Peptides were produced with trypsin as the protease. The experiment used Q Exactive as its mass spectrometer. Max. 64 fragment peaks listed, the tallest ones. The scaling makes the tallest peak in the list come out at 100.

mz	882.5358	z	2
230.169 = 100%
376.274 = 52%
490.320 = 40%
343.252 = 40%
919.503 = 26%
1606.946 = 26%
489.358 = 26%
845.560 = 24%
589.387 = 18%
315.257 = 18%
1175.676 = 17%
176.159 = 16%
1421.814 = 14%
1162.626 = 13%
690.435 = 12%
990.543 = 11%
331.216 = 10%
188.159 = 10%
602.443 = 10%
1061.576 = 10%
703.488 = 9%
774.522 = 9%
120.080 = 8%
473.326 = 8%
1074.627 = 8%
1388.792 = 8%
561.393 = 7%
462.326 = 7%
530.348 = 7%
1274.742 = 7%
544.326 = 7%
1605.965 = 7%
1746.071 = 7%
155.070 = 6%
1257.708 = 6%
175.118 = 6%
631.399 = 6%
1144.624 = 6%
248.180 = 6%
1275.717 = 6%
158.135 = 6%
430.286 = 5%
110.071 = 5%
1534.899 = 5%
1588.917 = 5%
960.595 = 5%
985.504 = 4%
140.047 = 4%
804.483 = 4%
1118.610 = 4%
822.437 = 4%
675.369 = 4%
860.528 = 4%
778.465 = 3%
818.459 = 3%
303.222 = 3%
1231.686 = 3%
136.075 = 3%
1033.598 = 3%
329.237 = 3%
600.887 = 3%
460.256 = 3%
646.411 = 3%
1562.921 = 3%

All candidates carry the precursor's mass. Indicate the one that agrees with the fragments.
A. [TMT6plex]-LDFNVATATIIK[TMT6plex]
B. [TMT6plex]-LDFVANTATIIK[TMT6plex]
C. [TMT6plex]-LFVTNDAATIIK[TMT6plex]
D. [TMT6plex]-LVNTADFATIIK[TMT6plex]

C, that is, [TMT6plex]-LFVTNDAATIIK[TMT6plex]. Count the b and y ions that match: 13 for A, 12 for B, 22 for C and 12 for D.

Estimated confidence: near certain, 99%
Matched peaks:
  120.080 immonium F
  230.169 whole tag
  315.257 a1
  343.252 b1
  376.274 y1
  462.326 a2
  489.358 y2
  490.320 b2
  561.393 a3
  589.387 b3
  602.443 y3
  690.435 b4
  703.488 y4
  774.522 y5
  804.483 b5
  845.560 y6
  919.503 b6
  960.595 y7
  990.543 b7
  1061.576 b8
  1074.627 y8
  1144.624 b9-H2O
  1162.626 b9
  1175.676 y9
  1257.708 b10-H2O
  1274.742 y10
  1275.717 b10
  1388.792 b11
  1421.814 y11